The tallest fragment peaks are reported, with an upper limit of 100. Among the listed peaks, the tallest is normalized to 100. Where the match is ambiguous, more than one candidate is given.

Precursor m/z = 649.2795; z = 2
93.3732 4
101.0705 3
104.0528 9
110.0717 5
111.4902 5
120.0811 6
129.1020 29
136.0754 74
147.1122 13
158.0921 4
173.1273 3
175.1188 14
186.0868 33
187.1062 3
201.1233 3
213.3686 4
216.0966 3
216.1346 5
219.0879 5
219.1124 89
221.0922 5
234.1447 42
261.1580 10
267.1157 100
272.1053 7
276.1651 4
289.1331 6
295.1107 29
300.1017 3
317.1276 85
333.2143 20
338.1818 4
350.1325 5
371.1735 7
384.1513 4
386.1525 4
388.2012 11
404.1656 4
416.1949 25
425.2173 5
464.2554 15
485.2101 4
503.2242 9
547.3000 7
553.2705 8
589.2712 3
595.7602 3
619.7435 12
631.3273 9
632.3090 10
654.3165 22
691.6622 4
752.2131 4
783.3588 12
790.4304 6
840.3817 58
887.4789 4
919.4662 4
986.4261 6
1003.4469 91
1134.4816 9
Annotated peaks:
| m/z | ion |
|---|---|
| 175.12 | y1 +R |
| 338.18 | y2 +Y |
| 425.22 | y3 +S |
| 553.27 | y4 +Q |
| 654.32 | y5 +T |
| 783.36 | y6 +E |
| 840.38 | y7 +G |
| 1003.45 | y8 +Y |
| 1134.48 | y9 +M |
| 295.11 | b2 +YM |
| 158.09 | y1-NH3 |
| 986.43 | y8-NH3 |
| 267.12 | a2 |
| 216.10 | internal QS |
| 221.09 | internal YG |
| 350.13 | internal YGE |
| 101.07 | imm Q |
| 104.05 | imm M |
| 136.08 | imm Y |
Ranked matches:
  YMYGETQSYR (confidence 0.99)
Molecular formula: C57H80N14O19S
Monoisotopic mass: 1296.5445 Da
Error: -0.0 ppm
Share of listed intensity explained: 46%
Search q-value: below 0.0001
Observed mass: 1296.544 Da
Stretches of unproven order: none

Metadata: The origin of the sample is Maribacter sp. MAR_2009_72. Sample conditions: strain: MAR_2009_72 (DSM 29384); material: cells; medium: HaHa_100V with 0.3 g/L casamino acids; treatment: galactose; dose: 2 g/L; time: harvest at OD600 0.25. Protease: trypsin. Peptides were fragmented with HCD and the spectra were recorded on Q Exactive HF.